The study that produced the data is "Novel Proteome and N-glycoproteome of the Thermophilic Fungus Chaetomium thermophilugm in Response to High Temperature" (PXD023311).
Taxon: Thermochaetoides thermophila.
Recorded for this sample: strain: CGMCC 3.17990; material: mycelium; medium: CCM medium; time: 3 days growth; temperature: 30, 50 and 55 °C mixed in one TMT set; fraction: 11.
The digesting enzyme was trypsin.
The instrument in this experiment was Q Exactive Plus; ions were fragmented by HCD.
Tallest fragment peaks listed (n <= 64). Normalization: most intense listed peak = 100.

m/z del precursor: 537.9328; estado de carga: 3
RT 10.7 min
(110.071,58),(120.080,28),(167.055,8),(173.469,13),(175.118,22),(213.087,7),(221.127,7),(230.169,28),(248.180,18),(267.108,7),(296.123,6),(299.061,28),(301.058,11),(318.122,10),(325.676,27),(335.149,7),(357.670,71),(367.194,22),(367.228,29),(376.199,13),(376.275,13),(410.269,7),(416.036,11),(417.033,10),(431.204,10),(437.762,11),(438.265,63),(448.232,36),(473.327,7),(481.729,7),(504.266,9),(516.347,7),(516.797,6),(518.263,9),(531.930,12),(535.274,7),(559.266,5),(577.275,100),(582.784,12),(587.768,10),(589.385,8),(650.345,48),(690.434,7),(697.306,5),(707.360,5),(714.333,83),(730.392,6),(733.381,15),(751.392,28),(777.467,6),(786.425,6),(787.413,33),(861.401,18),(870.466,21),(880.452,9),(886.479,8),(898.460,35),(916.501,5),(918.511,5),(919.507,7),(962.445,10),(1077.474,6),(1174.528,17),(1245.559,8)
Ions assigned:
110.071  immonium H
120.080  immonium F
175.118  y1+
213.087  internal PD
230.169  cleaved tag
267.108  internal HE
318.122  y2-NH3+
325.676  b4++
335.149  y2+
357.670  y5++
367.194  b5-H2O++
367.228  b1+
376.199  b5++
410.269  a2+
431.204  y6++
438.265  b2+
448.232  y3+
481.729  y7++
518.263  b7++
531.930  p-H2O+++
559.266  y4-H2O+
577.275  y4+
582.784  b8++
587.768  y9++
650.345  b4+
697.306  y5-NH3+
714.333  y5+
733.381  b5-H2O+
751.392  b5+
861.401  y6+
870.466  a6+
880.452  b6-H2O+
898.460  b6+
962.445  y7+
1077.474  y8+
1174.528  y9+
1245.559  y10+
Ranked matches:
1. [+229.1629]-HAPDTFHEIC[+57.0215]R - 99%
Elemental formula: C67[13C]4H107N20[15N]O20S | Precursor error: -3.8 ppm | Matched intensity: 77% | Bonds covered: 10 of 10 | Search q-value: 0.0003 | From protein: Ion channel-like protein (CTHT_0019280, G0S314) | Location: 117-127 | Species: Chaetomium thermophilum | Neutral mass: 1610.777 Da